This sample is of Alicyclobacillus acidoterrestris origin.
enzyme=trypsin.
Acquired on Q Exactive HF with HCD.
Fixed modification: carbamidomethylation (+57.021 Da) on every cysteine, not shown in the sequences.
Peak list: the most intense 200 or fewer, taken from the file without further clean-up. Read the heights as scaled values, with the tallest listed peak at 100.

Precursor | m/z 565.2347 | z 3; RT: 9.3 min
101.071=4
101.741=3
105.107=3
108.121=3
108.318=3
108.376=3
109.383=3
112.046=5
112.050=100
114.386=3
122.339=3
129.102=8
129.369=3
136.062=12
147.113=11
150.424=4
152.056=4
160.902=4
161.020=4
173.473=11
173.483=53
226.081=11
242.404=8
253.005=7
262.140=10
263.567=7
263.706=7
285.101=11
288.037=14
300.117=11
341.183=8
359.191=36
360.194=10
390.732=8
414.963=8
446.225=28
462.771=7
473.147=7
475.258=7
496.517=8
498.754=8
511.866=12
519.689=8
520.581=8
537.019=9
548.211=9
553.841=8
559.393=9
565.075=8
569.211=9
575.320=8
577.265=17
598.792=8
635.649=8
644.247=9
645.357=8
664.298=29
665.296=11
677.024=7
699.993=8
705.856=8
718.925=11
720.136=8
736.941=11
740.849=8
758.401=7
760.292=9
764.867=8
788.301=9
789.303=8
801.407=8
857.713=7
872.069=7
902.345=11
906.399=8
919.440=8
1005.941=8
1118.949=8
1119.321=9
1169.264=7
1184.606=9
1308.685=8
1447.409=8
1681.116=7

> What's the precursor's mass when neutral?
The value is 1692.682 Da, the product of (m/z − 1.00728) and 3.

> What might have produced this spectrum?
M[+15.9949]HTNSGSGNQSMSPDK
Posterior probability: 0.98
Lower-ranked matches: none close

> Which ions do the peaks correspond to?
101.071 immonium Q, 129.102 y1-H2O, 147.113 y1, 262.140 y2, 285.101 b2, 300.117 internal SPD, 341.183 y3-H2O, 359.191 y3, 360.194 y3 isotope, 446.225 y4, 569.211 b5-H2O, 577.265 y5, 644.247 b6, 664.298 y6, 665.296 y6 isotope, 788.301 b8, 789.303 b8 isotope, 902.345 b9, 906.399 y8

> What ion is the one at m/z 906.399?
At m/z 906.399 the ion is y8, which denotes the last 8 residues (NQSMSPDK), charge 1+.